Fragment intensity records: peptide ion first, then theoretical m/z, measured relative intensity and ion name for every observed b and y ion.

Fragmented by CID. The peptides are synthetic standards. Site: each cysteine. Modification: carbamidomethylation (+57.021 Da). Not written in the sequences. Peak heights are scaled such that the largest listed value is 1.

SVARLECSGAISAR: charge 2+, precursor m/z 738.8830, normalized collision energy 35
246.156/0.03 = y2+
258.145/0.04 = b3+
331.185/0.01 = y7++
333.188/0.15 = y3+
411.200/0.03 = y8++
414.246/0.19 = b4+
446.272/0.09 = y4+
452.221/0.02 = b8++
475.722/0.02 = y9++
480.732/0.03 = b9++
516.251/0.05 = b10++
517.309/0.07 = y5+
527.330/0.09 = b5+
532.264/0.02 = y10++
572.793/0.04 = b11++
574.331/0.21 = y6+
610.314/0.16 = y11++
645.833/0.07 = y12++
651.827/0.03 = b13++
656.373/0.71 = b6+
661.363/0.34 = y7+
695.367/0.07 = y13++
816.403/0.07 = b7+
821.393/1.00 = y8+
903.435/0.08 = b8+
950.436/0.56 = y9+
960.457/0.10 = b9+
1031.494/0.36 = b10+
1063.520/0.60 = y10+
1144.578/0.40 = b11+
1219.621/0.02 = y11+
1231.610/0.13 = b12+
1290.658/0.01 = y12+
1302.647/0.31 = b13+

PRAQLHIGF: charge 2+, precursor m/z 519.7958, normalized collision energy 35
166.086/0.18 = y1+
223.108/0.06 = y2+
227.132/0.01 = b4++
237.129/0.04 = y4++
254.161/0.07 = b2+
325.198/0.02 = b3+
336.192/0.10 = y3+
352.204/1.00 = b6++
357.700/0.03 = y6++
393.219/0.03 = y7++
408.746/0.72 = b7++
437.256/0.76 = b8++
453.257/0.06 = b4+
471.269/0.03 = y8++
473.251/0.15 = y4+
566.341/0.13 = b5+
586.335/0.02 = y5+
703.400/0.52 = b6+
785.430/0.03 = y7+
816.484/0.02 = b7+
873.505/0.09 = b8+
941.532/0.01 = y8+

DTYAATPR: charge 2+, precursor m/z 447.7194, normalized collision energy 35
175.119/0.04 = y1+
217.082/0.28 = b2+
258.150/0.01 = y5++
272.172/0.37 = y2+
339.682/0.45 = y6++
373.219/0.95 = y3+
380.145/0.31 = b3+
390.206/0.08 = y7++
444.257/0.01 = y4+
451.182/0.01 = b4+
515.294/1.00 = y5+
522.219/0.51 = b5+
623.267/0.16 = b6+
678.357/0.85 = y6+
720.320/0.01 = b7+
779.405/0.01 = y7+

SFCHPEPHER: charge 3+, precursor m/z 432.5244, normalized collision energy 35
175.119/0.02 = y1+
221.114/0.03 = y3++
235.108/0.14 = b2+
266.602/0.01 = b4++
269.640/0.42 = y4++
304.162/0.04 = y2+
315.129/0.01 = b5++
334.162/0.01 = y5++
379.650/0.03 = b6++
382.688/0.17 = y6++
395.138/0.03 = b3+
428.176/0.01 = b7++
441.220/0.06 = y3+
451.217/0.15 = y7++
496.706/0.01 = b8++
531.233/1.00 = y8++
532.197/0.21 = b4+
538.273/0.13 = y4+
561.227/0.02 = b9++
604.767/0.07 = y9++
629.250/0.02 = b5+
667.316/0.01 = y5+
758.293/0.16 = b6+
764.369/0.12 = y6+
855.345/0.01 = b7+

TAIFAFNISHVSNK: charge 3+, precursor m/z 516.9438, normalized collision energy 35
147.113/0.01 = y1+
173.092/0.05 = b2+
224.132/0.01 = y4++
261.156/0.01 = y2+
286.176/0.05 = b3+
292.661/0.01 = y5++
336.177/0.01 = y6++
348.188/0.01 = y3+
392.719/0.01 = y7++
433.245/0.01 = b4+
447.256/0.01 = y4+
449.741/0.01 = y8++
504.282/0.03 = b5+
523.275/0.02 = y9++
551.788/0.01 = b10++
558.793/0.17 = y10++
584.315/0.01 = y5+
601.322/0.01 = b11++
632.328/0.70 = y11++
644.838/0.01 = b12++
651.350/0.01 = b6+
671.347/0.01 = y6+
688.870/1.00 = y12++
701.859/0.01 = b13++
724.388/0.03 = y13++
765.393/0.01 = b7+
784.431/0.01 = y7+
878.477/0.01 = b8+
898.474/0.01 = y8+
965.509/0.01 = b9+
1045.542/0.01 = y9+
1116.580/0.01 = y10+

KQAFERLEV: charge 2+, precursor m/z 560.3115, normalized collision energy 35
247.129/0.01 = y2+
257.161/0.07 = b2+
328.198/0.03 = b3+
360.213/0.01 = y3+
380.709/0.03 = b6++
396.716/0.01 = y6++
432.235/0.01 = y7++
437.251/0.08 = b7++
475.266/0.03 = b4+
496.264/0.07 = y8++
501.772/0.71 = b8++
516.314/0.13 = y4+
604.309/0.04 = b5+
645.357/0.10 = y5+
760.410/0.03 = b6+
792.425/0.26 = y6+
863.462/1.00 = y7+
873.494/0.04 = b7+
991.521/0.89 = y8+
1002.537/0.03 = b8+

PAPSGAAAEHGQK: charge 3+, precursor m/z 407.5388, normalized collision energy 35
138.089/0.01 = y2++
147.113/0.02 = y1+
169.097/0.06 = b2+
235.130/0.01 = y4++
266.150/0.01 = b3+
275.171/0.02 = y2+
332.193/0.03 = y3+
335.169/0.02 = y6++
353.182/0.01 = b4+
370.688/0.02 = y7++
434.717/0.02 = y9++
445.212/0.01 = b10++
469.252/0.05 = y4+
478.233/0.03 = y10++
481.241/0.03 = b6+
526.760/1.00 = y11++
537.752/0.07 = b12++
552.278/0.01 = b7+
562.278/0.09 = y12++
598.294/0.01 = y5+
623.315/0.01 = b8+
669.331/0.04 = y6+
740.369/0.01 = y7+
752.357/0.01 = b9+
811.406/0.01 = y8+
868.427/0.01 = y9+
955.459/0.01 = y10+

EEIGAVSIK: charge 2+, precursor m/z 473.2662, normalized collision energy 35
147.113/0.02 = y1+
259.092/0.06 = b2+
259.171/0.06 = y5++
260.197/0.04 = y2+
287.682/0.01 = y6++
344.224/0.71 = y7++
347.229/0.80 = y3+
372.177/0.03 = b3+
408.745/0.01 = y8++
429.198/0.01 = b4+
446.297/1.00 = y4+
500.235/0.01 = b5+
517.334/0.12 = y5+
574.356/0.90 = y6+
599.304/0.01 = b6+
686.336/0.01 = b7+
687.440/0.22 = y7+
799.420/0.01 = b8+
816.483/0.01 = y8+

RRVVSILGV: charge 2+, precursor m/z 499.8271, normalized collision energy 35
175.108/0.13 = y2+
256.177/0.10 = b4++
288.192/0.10 = y3+
299.693/0.30 = b5++
313.210/0.06 = b2+
356.235/0.44 = b6++
401.276/0.04 = y4+
412.777/1.00 = b7++
421.777/0.03 = y8++
441.288/0.81 = b8++
488.308/0.01 = y5+
511.346/0.03 = b4+
587.376/0.01 = y6+
598.378/0.01 = b5+
686.445/0.01 = y7+
711.462/0.16 = b6+
824.547/0.05 = b7+
842.546/0.03 = y8+
881.568/0.03 = b8+

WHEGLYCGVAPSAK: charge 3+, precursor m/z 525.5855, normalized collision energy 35
147.113/0.01 = y1+
162.576/0.01 = b2++
201.621/0.01 = y4++
218.150/0.01 = y2+
227.098/0.01 = b3++
237.140/0.02 = y5++
286.674/0.01 = y6++
305.182/0.01 = y3+
312.150/0.01 = b5++
315.184/0.04 = y7++
324.146/0.03 = b2+
393.682/0.10 = b6++
395.200/0.46 = y8++
402.235/0.28 = y4+
453.188/0.03 = b3+
473.272/1.00 = y5+
473.697/1.00 = b7++
476.731/0.17 = y9++
502.208/0.20 = b8++
510.210/0.07 = b4+
533.273/0.01 = y10++
551.742/0.47 = b9++
561.784/0.01 = y11++
572.340/0.14 = y6+
587.261/0.14 = b10++
623.294/0.12 = b5+
626.306/0.03 = y12++
629.362/0.78 = y7+
635.787/0.02 = b11++
679.303/0.01 = b12++
694.835/0.03 = y13++
714.822/0.03 = b13++
786.357/0.22 = b6+
789.392/0.10 = y8+
946.388/0.03 = b7+
952.456/0.01 = y9+
1003.409/0.03 = b8+
1102.477/0.01 = b9+
1122.561/0.01 = y11+
1173.515/0.01 = b10+